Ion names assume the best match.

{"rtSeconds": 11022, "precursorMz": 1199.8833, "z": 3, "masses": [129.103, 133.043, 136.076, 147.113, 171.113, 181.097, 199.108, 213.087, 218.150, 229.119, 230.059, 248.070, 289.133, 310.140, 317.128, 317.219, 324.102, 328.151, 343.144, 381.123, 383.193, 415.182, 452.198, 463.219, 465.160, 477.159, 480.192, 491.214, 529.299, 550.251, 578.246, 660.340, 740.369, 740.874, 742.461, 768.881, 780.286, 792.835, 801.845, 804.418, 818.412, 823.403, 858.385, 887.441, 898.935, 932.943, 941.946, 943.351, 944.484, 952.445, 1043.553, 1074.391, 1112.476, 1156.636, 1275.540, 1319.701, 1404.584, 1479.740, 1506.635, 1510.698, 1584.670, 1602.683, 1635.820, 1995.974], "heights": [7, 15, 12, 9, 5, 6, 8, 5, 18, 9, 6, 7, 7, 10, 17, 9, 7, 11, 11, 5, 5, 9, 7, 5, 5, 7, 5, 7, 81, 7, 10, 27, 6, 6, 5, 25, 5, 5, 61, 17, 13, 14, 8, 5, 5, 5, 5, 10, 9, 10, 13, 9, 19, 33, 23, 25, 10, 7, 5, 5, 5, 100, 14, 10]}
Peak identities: 147.113 = y1+ +K, 218.150 = y2+ +A, 317.219 = y3+ +V, 529.299 = y5+ +PD, 660.340 = y6+ +M, 823.403 = y7+ +Y, 952.445 = y8+ +E, 1112.476 = y9+ +C(cam), 1275.540 = y10+ +Y, 1404.584 = y11+ +E, 1602.683 = y13+ +PT, 801.845 = y13++, 858.385 = y14++ +L, 1510.698 = y25++, 229.119 = b2+ +LD, 415.182 = b4+ +AD, 578.246 = b5+ +Y, 944.484 = b8+ +PLR, 1043.553 = b9+ +V, 1156.636 = b10+ +L, 1319.701 = b11+ +Y, 1479.740 = b12+ +C(cam), 740.369 = b12++, 768.881 = b13++ +G, 1635.820 = b14+ +V, 818.412 = b14++, 941.946 = b16++ +C(cam)S, 1995.974 = b17+ +L, 129.103 = y1-H2O+, 1584.670 = y13-H2O+, 792.835 = y13-H2O++, 932.943 = b16-H2O++, 550.251 = a5+, 171.113 = VA internal, 181.097 = PT-H2O internal, 199.108 = PT internal, 213.087 = PD internal, 230.059 = C(cam)S-H2O internal, 248.070 = C(cam)S internal, 310.140 = PTE-H2O internal, 317.128 = C(cam)GV internal, 324.102 = YC(cam) internal, 328.151 = PTE internal, 381.123 = YC(cam)G internal, 383.193 = PDVA internal, 465.160 = DADY internal, 477.159 = C(cam)GVC(cam) internal, 480.192 = YC(cam)GV internal, 491.214 = PTEY internal, 742.461 = PLRVLY internal, 780.286 = PTEYC(cam)E internal, 133.043 = imm C(cam), 136.076 = imm Y, 740.874 = b12++ isotope
Sequences that fit: {"LDADYPLRVLYC(cam)GVC(cam)SLPTEYC(cam)EYMPDVAK": "99%"}
Molecular formula: C159H241N37O50S4
Error: -1.5 ppm
Share of listed intensity explained: 90%
Bond coverage: 22 of 29
Source protein: Density-regulated protein (DENR, O43583)
Order not fixed by the main ion series: L1-D2, A3-D4, P6-R8, C15-S16, P18-T19, P26-D27

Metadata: Sample: Homo sapiens. Experimental condition: strain: K562; material: cytoplasmic fraction; extract: total protein; method: nanoLC-MS/MS Q Exactive Plus, data-dependent. The proteins were cleaved with trypsin. Fragmented by HCD.